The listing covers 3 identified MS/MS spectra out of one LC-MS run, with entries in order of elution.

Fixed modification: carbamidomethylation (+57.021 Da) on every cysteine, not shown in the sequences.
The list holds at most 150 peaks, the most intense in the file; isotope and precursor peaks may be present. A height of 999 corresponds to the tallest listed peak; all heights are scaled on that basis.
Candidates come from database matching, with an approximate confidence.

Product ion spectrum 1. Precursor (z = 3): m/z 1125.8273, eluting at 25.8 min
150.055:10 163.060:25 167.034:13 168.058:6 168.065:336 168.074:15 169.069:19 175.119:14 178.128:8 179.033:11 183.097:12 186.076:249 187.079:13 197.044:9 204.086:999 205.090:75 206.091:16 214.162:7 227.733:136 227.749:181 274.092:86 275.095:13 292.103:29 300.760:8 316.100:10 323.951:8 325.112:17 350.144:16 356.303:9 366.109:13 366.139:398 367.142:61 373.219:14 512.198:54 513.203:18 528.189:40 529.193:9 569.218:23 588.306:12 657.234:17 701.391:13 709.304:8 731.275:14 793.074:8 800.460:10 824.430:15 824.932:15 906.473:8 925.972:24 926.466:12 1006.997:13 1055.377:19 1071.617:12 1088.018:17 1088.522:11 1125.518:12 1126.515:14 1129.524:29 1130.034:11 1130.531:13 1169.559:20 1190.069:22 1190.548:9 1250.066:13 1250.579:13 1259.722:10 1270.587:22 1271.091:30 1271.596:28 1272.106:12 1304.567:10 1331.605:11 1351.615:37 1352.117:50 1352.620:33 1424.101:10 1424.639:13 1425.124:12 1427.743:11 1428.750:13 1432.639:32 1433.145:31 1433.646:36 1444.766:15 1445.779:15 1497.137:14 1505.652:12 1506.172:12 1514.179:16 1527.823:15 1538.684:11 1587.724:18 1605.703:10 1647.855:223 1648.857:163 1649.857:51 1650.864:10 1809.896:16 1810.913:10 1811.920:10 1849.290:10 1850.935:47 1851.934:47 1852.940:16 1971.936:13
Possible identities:
1. ANSTGTLVITNPTR plus an N-glycan near 1931 Da; its composition is open, 90%
Fragment matches: 175.119 y1 | 373.219 y3 | 588.306 y5 | 701.391 y6 | 1071.617 y10 | 168.074 b2-H2O | 168.065 oxonium HexNAc-2H2O | 186.076 oxonium HexNAc-H2O | 204.086 oxonium HexNAc | 366.139 oxonium HexHexNAc | 512.198 oxonium HexHexNAcFuc | 528.189 oxonium Hex2HexNAc | 824.430 Y1(2+) | 925.972 Y2(2+) | 1006.997 Y3(2+) | 1088.018 Y4(2+) | 1444.766 Y0 | 1647.855 Y1 | 1850.935 Y2 | 169.069 oxonium HexNAc-2H2O M+1 | 187.079 oxonium HexNAc-H2O M+1 | 205.090 oxonium HexNAc M+1 | 206.091 oxonium HexNAc M+2 | 367.142 oxonium HexHexNAc M+1 | 513.203 oxonium HexHexNAcFuc M+1 | 529.193 oxonium Hex2HexNAc M+1 | 824.932 Y1(2+) M+1 | 926.466 Y2(2+) M+1 | 1088.522 Y4(2+) M+1 | 1445.779 Y0 M+1 | 1648.857 Y1 M+1 | 1649.857 Y1 M+2 | 1650.864 Y1 M+3 | 1851.934 Y2 M+1 | 1852.940 Y2 M+2

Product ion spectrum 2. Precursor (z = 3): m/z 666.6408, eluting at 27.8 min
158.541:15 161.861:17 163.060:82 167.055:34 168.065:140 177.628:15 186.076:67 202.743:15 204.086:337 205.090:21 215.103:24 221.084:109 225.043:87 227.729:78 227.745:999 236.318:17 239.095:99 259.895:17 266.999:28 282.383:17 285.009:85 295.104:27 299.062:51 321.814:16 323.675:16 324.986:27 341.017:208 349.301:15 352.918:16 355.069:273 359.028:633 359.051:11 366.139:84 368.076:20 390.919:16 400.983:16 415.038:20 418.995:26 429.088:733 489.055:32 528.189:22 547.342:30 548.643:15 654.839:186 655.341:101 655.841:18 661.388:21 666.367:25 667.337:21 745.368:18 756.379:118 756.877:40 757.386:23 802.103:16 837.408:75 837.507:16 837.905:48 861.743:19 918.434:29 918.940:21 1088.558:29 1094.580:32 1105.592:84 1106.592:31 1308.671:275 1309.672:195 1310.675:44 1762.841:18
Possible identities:
1. VDVMN(HexNAc2Hex3)STLVK, 90%
Monoisotopic mass: 1996.9021 Da
Fragment matches: 547.342 y5 | 661.388 y6 | 215.103 b2 | 168.065 oxonium HexNAc-2H2O | 186.076 oxonium HexNAc-H2O | 204.086 oxonium HexNAc | 366.139 oxonium HexHexNAc | 528.189 oxonium Hex2HexNAc | 654.839 Y1(2+) | 756.379 Y2(2+) | 837.408 Y3(2+) | 918.434 Y4(2+) | 1105.592 Y0 | 1308.671 Y1 | 205.090 oxonium HexNAc M+1 | 655.341 Y1(2+) M+1 | 655.841 Y1(2+) M+2 | 756.877 Y2(2+) M+1 | 837.905 Y3(2+) M+1 | 918.940 Y4(2+) M+1 | 1106.592 Y0 M+1 | 1309.672 Y1 M+1 | 1310.675 Y1 M+2

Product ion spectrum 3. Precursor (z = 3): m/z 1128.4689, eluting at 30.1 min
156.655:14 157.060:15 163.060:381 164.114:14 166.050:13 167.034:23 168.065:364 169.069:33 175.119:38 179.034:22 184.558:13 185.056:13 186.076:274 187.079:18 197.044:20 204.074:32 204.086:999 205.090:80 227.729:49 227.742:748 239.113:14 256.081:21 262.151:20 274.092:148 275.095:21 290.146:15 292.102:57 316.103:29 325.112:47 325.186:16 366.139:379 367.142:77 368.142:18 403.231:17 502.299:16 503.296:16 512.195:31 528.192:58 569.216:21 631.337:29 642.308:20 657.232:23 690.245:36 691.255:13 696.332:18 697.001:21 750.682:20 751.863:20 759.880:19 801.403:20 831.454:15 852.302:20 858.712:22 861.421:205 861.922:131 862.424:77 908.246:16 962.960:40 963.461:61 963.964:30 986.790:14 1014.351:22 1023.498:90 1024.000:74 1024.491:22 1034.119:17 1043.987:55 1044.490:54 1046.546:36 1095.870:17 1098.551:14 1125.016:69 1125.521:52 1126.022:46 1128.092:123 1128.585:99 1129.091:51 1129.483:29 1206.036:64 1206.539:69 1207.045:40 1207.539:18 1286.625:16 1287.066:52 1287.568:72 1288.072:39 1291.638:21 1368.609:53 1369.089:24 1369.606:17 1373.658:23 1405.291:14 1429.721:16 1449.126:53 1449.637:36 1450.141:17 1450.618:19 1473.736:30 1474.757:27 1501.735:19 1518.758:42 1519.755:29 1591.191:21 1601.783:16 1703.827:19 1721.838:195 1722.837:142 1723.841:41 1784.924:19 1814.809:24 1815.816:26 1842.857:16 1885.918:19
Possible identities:
1. VQNMSQSIEVLDR with an N-glycan of about 1865 Da, composition not settled, 90%
Fragment matches: 175.119 y1 | 290.146 y2 | 403.231 y3 | 502.299 y4 | 631.337 y5 | 831.454 y7 | 1046.546 y9 | 1291.638 y11 | 168.065 oxonium HexNAc-2H2O | 186.076 oxonium HexNAc-H2O | 204.086 oxonium HexNAc | 366.139 oxonium HexHexNAc | 528.192 oxonium Hex2HexNAc | 642.308 Y2(3+) | 696.332 Y3(3+) | 759.880 Y0(2+) | 861.421 Y1(2+) | 962.960 Y2(2+) | 1043.987 Y3(2+) | 1125.016 Y4(2+) | 1206.036 Y5(2+) | 1518.758 Y0 | 1721.838 Y1 | 169.069 oxonium HexNAc-2H2O M+1 | 187.079 oxonium HexNAc-H2O M+1 | 205.090 oxonium HexNAc M+1 | 367.142 oxonium HexHexNAc M+1 | 368.142 oxonium HexHexNAc M+2 | 861.922 Y1(2+) M+1 | 862.424 Y1(2+) M+2 | 963.461 Y2(2+) M+1 | 963.964 Y2(2+) M+2 | 1044.490 Y3(2+) M+1 | 1125.521 Y4(2+) M+1 | 1126.022 Y4(2+) M+2 | 1206.539 Y5(2+) M+1 | 1207.045 Y5(2+) M+2 | 1207.539 Y5(2+) M+3 | 1519.755 Y0 M+1 | 1722.837 Y1 M+1 | 1723.841 Y1 M+2

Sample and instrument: The peptides come from proteins digested with trypsin. These are HCD spectra.